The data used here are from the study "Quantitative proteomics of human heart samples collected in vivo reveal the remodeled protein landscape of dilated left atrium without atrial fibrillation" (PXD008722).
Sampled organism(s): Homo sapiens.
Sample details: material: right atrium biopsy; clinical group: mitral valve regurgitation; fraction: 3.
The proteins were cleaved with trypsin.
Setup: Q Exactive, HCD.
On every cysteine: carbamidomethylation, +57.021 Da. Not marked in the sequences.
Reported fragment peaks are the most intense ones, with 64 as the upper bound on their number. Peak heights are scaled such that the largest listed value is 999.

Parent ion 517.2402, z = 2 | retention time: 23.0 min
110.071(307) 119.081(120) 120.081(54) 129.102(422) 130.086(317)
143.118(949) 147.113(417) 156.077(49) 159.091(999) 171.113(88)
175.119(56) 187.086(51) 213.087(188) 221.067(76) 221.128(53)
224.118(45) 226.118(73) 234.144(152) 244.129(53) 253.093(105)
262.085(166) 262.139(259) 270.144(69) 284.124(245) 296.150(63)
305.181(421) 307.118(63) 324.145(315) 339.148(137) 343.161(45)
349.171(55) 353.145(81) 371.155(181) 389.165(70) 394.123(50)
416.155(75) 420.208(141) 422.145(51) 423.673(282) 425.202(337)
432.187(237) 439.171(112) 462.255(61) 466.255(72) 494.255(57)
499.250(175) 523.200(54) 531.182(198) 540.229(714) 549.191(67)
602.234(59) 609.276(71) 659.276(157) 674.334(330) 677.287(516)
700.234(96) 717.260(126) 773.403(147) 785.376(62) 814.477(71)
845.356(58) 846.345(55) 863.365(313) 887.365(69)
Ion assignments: 147.113 y1+ +K, 262.139 y2+ +D, 425.202 y3+ +Y, 540.229 y4+ +N[Deamidated], 677.287 y5+ +H, 339.148 y5++, 863.365 y6+ +W, 432.187 y6++, 171.113 b2+ +GI, 494.255 b4+ +WH, 609.276 b5+ +N[Deamidated], 887.365 b7+ +YD, 129.102 y1-H2O+, 130.086 y1-NH3+, 244.129 y2-H2O+, 523.200 y4-NH3+, 659.276 y5-H2O+, 845.356 y6-H2O+, 846.345 y6-NH3+, 423.673 y6-NH3++, 143.118 a2+, 466.255 a4+, 253.093 internal-HN[Deamidated], 296.150 internal-WH-CO, 324.145 internal-WH, 394.123 internal-N[Deamidated]YD, 416.155 internal-HN[Deamidated]Y, 439.171 internal-WHN[Deamidated], 531.182 internal-HN[Deamidated]YD, 602.234 internal-WHN[Deamidated]Y, 110.071 immonium H, 159.091 immonium W
First choice: GIWHN[Deamidated]YDK
Probability correct: 99%
Modified residues: deamidation on N5 | Chemical formula: C48H64N12O14 | Precursor mass error: -0.6 ppm | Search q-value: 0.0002 | From protein: Creatine kinase S-type, mitochondrial (CKMT2, P17540) | Position in protein: 250-257 | Taxon: Homo sapiens | Observed mass: 1032.466 Da | Order not shown by the fragments: G1-I2